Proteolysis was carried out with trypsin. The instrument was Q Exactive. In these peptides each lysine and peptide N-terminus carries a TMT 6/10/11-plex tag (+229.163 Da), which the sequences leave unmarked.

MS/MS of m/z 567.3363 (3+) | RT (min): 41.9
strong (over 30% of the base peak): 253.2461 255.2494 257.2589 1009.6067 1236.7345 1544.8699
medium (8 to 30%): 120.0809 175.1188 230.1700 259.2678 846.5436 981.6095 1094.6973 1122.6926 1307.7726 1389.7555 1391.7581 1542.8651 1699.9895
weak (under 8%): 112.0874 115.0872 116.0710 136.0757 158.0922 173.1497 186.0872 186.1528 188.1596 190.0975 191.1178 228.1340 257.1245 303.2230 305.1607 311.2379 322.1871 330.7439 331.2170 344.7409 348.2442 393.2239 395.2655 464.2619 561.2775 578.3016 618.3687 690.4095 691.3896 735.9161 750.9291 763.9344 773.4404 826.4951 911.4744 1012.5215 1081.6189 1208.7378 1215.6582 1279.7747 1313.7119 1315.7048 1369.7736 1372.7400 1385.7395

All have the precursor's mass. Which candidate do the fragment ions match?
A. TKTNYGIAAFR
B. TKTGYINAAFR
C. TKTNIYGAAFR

TKTGYINAAFR, labeled B. Ion matches (b and y): 12 for A, 17 for B and 12 for C.

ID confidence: 99%
Peaks accounted for:
175.1188	y1
322.1871	y2
393.2239	y3
464.2619	y4
578.3016	y5
691.3896	y6
911.4744	y8
1012.5215	y9
1369.7736	y10
331.2170	b1
344.7409	b2++
395.2655	b3++
846.5436	b4
1009.6067	b5
1122.6926	b6
1236.7345	b7
1307.7726	b8
158.0922	y1-NH3
305.1607	y2-NH3
561.2775	y5-NH3
303.2230	a1
981.6095	a5
1094.6973	a6
1208.7378	a7
1279.7747	a8
1699.9895	parent
257.1245	int NAA
112.0874	immonium R-NH3
120.0809	immonium F
136.0757	immonium Y
230.1700	whole tag